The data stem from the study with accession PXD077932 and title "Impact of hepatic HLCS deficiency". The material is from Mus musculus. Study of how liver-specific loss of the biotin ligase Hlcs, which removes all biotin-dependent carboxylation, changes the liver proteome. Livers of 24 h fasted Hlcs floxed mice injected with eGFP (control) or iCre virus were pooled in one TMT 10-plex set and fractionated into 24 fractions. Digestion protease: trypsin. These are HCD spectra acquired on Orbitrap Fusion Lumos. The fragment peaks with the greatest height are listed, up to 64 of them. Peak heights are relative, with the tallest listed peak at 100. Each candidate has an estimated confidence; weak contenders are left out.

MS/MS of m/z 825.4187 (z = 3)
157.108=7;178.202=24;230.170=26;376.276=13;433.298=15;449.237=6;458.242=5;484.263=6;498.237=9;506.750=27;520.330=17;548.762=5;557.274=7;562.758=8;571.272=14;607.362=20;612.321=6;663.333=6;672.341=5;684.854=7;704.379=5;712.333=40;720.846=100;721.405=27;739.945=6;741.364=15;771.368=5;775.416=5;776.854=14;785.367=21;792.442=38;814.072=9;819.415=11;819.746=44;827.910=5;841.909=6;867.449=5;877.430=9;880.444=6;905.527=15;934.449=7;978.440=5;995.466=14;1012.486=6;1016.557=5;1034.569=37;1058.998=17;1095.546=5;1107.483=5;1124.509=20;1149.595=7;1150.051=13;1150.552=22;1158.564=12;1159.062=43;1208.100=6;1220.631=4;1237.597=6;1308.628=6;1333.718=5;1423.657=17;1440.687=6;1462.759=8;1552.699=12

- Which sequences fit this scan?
  RQAQQERDELADEIANSSGK(tmt) (99%)

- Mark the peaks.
  720.846	b12^2
819.746	p-NH3^3
712.333	b12-NH3^2
792.442	y6
1034.569	y8
506.750	b8^2
721.405	y5
230.170	tag ion
785.367	b13^2
1124.509	b9-NH3
607.362	y4
1423.657	b12-NH3
520.330	y3
741.364	b6
905.527	y7
433.298	y2
776.854	b13-NH3^2
995.466	b8-NH3
571.272	b9^2
376.276	y1
1552.699	b13-NH3
819.415	p-H2O^3
498.237	b8-NH3^2
877.430	b15^2
562.758	b9-NH3^2
1462.759	y12
934.449	b16^2
1149.595	y9
484.263	b4
612.321	b5
449.237	b7^2
663.333	b11^2
880.444	b7-NH3
1308.628	b11-NH3
1237.597	b10-NH3
1012.486	b8
841.909	b14^2
1440.687	b12
1095.546	y18^2
1333.718	y11
775.416	y6-NH3
867.449	y14^2
704.379	y5-NH3
1016.557	y8-H2O
1220.631	y10

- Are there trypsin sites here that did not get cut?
  The sequence shows 2: after R1 and R7.

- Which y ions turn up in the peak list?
  y1, y2, y3, y4, y5, y6, y7, y8, y9, y10, y11, y12, y14 and y18.

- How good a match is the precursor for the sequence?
  Against the calculated m/z of 825.4193, the error is -0.7 ppm.

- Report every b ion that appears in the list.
  b4, b5, b6, b7, b8, b9, b11, b12, b13, b14, b15 and b16.